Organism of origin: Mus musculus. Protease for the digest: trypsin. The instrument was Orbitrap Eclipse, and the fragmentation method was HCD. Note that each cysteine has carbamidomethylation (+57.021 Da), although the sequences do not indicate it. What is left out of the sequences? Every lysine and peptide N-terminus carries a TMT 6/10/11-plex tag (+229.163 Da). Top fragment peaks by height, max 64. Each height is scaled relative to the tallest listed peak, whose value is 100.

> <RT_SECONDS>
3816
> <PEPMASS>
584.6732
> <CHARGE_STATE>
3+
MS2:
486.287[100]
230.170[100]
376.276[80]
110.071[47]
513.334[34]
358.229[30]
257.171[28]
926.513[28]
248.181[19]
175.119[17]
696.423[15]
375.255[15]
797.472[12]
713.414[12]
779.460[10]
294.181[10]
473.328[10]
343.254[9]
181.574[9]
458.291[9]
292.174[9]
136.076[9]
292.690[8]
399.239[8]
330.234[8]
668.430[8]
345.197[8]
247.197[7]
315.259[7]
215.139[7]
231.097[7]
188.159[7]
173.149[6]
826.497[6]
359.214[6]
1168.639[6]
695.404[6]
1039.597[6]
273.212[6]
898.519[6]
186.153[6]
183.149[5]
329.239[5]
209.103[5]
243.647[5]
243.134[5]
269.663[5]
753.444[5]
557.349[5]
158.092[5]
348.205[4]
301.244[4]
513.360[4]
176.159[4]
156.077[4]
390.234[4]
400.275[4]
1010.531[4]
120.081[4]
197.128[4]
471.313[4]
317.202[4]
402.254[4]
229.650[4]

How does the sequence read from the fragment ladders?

For the precursor at m/z 584.6732 in charge state 3+, the neutral mass is 1750.998 Da.

y ladder (C-terminus first), start = water + proton (19.018):
y1 376.276: +357.258 = K(+229.16)
y2 513.334: +137.058 = H
y4 713.414: +200.080 = possibly A + E
y5 826.497: +113.083 = L/I
Delta mass, final y ion to intact peptide (MH+): 925.51 = an unresolved gap

b series, reading in from the N-terminus, initial value a proton (1.007):
b1 358.229: +357.222 = Q with the terminal +229.16
b2 486.287: +128.058 = Q
b4 696.423: +210.136 = possibly L/I + P
b5 797.472: +101.049 = T
b6 926.513: +129.041 = E
b7 1039.597: +113.084 = L/I
b8 1168.639: +129.042 = E
Taking water and the last b ion from MH+ leaves 565.36 = an unresolved gap

The complement of y 513.334 lies 71.04 from b 1168.639: A

Partial sequence: QQ<gap 210.136>TELEAHK. I and L are not distinguished.

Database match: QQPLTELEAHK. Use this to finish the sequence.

210.136: PL, 210.137 by calculation
Calculated mass 1750.998 Da; observed 1750.998 Da.

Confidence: 99%
Peak labels: b2 = 486.287; whole tag = 230.170; y1 = 376.276; Imm-H = 110.071; y2 = 513.334; b1 = 358.229; y2^2+ = 257.171; b6 = 926.513; b4 = 696.423; b5 = 797.472; y4 = 713.414; b5-18 = 779.460; a2 = 458.291; y3^2+ = 292.690; a1 = 330.234; a4 = 668.430; int. LT = 215.139; int. TE = 231.097; y5 = 826.497; b8 = 1168.639; y4-18 = 695.404; b7 = 1039.597; a6 = 898.519; int. AH = 209.103; int. EL = 243.134; y4-18^2+ = 348.205; int. LT-18 = 197.128